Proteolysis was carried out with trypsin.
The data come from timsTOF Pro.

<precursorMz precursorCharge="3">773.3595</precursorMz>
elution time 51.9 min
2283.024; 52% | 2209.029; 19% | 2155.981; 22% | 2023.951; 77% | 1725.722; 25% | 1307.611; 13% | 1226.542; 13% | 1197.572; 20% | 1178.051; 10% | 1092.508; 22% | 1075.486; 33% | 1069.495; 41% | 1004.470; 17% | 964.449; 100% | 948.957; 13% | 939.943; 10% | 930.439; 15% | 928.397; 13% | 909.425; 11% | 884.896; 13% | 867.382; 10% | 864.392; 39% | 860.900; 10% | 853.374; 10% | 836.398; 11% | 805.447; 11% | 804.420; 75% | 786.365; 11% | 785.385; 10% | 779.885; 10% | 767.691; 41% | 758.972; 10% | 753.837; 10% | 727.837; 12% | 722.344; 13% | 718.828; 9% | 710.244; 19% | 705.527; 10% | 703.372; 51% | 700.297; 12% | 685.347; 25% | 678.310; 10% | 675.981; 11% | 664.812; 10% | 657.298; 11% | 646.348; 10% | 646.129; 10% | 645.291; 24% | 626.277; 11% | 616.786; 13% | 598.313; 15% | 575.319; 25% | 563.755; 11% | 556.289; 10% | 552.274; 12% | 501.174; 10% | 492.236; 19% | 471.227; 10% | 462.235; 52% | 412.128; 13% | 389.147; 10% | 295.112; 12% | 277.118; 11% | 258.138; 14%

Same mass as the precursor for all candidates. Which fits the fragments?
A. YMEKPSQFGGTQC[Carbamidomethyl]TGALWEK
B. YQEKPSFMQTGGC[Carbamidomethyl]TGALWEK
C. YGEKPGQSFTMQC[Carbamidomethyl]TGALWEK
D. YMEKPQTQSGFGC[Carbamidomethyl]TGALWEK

(A)
Number of matched b and y ions: 13 for A, 7 for B, 8 for C and 8 for D.

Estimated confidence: confident
Interpreted peaks:
  964.449 y(8)
  2023.951 y(18)
  804.420 y(7)
  462.235 y(3)
  703.372 y(6)
  767.691 precursor-NH3+++
  1069.495 y(19)-NH3++
  864.392 b(7)
  1075.486 y(9)-NH3
  575.319 y(4)
  1725.722 b(16)-H2O
  645.291 y(12)-H2O++
  1092.508 y(9)
  616.786 y(11)-H2O++
  1226.542 b(11)
  1307.611 y(12)
  727.837 y(13)++
  295.112 b(2)
  836.398 a(7)
  646.348 y(5)
  718.828 y(13)-H2O++